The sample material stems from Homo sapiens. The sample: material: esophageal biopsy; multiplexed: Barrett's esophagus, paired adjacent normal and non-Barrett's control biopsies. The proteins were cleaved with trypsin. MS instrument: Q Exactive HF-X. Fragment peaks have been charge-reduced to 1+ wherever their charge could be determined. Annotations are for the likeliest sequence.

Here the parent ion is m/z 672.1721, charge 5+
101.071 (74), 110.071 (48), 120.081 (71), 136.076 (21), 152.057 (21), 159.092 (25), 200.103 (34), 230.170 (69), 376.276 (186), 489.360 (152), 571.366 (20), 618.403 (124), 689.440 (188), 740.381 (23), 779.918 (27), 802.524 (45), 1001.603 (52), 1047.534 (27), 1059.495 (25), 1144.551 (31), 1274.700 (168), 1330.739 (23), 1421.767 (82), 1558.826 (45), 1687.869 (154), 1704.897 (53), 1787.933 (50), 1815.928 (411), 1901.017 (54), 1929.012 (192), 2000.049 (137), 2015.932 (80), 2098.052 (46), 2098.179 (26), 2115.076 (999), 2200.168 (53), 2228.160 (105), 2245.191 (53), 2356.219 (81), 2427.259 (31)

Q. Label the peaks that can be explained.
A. y1 +K(tmt) 376.276, y2 +L 489.360, y3 +E 618.403, y4 +A 689.440, y5 +I 802.524, b5 1001.603, b8 +ASD 1274.700, b9 +F 1421.767, b10 +H 1558.826, b10^2 779.918, b11 +E 1687.869, b12 +Q 1815.928, b13 +I 1929.012, b14 +A 2000.049, b15 +D 2115.076, b16 +L 2228.160, b17 +Q 2356.219, b18 +A 2427.259, b15-NH3 2098.052, a12 1787.933, a13 1901.017, a16 2200.168, internal QA 200.103, imm(Q) 101.071, imm(H) 110.071, imm(F) 120.081, whole tag 230.170

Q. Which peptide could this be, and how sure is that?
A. (tmt)-K(tmt)LEGDASDFHEQIADLQAQIAELK(tmt) - 0.99

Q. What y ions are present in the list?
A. y1, y2, y3, y4 and y5.

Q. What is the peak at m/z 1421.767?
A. m/z 1421.767 is due to b9, that is, the first 9 residues (KLEGDASDF), charge 1+.

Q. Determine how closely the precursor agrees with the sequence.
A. Calculation gives m/z 672.1719, hence an error of +0.3 ppm.